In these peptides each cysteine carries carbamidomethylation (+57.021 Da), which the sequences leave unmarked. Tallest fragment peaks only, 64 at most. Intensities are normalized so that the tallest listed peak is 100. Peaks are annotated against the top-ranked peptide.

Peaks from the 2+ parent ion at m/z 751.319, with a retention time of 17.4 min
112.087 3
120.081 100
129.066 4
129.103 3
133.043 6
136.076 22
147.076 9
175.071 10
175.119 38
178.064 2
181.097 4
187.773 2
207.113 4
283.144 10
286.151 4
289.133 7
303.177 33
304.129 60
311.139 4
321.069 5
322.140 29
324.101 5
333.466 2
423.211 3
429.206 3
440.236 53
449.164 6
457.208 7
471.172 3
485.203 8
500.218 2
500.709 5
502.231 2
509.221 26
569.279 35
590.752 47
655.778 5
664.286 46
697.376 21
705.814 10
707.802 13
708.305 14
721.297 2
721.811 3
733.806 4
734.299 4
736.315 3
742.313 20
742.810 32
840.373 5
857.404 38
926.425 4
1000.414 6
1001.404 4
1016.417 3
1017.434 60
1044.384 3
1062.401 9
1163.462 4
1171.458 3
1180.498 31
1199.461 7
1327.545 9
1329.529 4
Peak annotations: {"y1 +R": 175.119, "y2 +Q": 303.177, "y3 +H": 440.236, "y4 +E": 569.279, "y5 +K": 697.376, "y6 +C": 857.404, "y6^2+": 429.206, "y7 +C": 1017.434, "y7^2+": 509.221, "y8 +Y": 1180.498, "y8^2+": 590.752, "y9^2+ +F": 664.286, "y10^2+ +S": 707.802, "b2 +SS": 175.071, "b3 +F": 322.140, "b4 +Y": 485.203, "b8": 1062.401, "b9 +H": 1199.461, "y2-NH3": 286.151, "y3-NH3": 423.211, "y6-NH3": 840.373, "y7-NH3": 1000.414, "y7-H2O^2+": 500.218, "y7-NH3^2+": 500.709, "y8-NH3": 1163.462, "y9-NH3^2+": 655.778, "b3-H2O": 304.129, "b8-H2O": 1044.384, "a2": 147.076, "a4": 457.208, "a9": 1171.458, "prec-H2O^2+": 742.313, "prec-NH3^2+": 742.810, "FY-CO internal": 283.144, "CK internal": 289.133, "FY internal": 311.139, "CC internal": 321.069, "YC internal": 324.101, "CCK internal": 449.164, "FYC internal": 471.172, "immonium R-NH3": 112.087, "immonium F": 120.081, "immonium C(cam)": 133.043, "immonium Y": 136.076, "y10^2+ 13C": 708.305}
ID: SSFYCCKEHQR
Probability correct: 99%
Could also be: none close
Mods: only the fixed ones
Monoisotopic mass: 1500.6238 Da
Bonds covered: 10 of 10
Protein's organism: Homo sapiens
Measured neutral mass: 1500.623 Da
Order not shown by the fragments: none

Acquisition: The sample originates from Homo sapiens. Recorded for this sample: strain: HEK293T; medium: DMEM with 10% fetal calf serum and 2 mM glutamine; method: Q Exactive, HCD, label-free. Cleaved with trypsin. Fragmentation by HCD.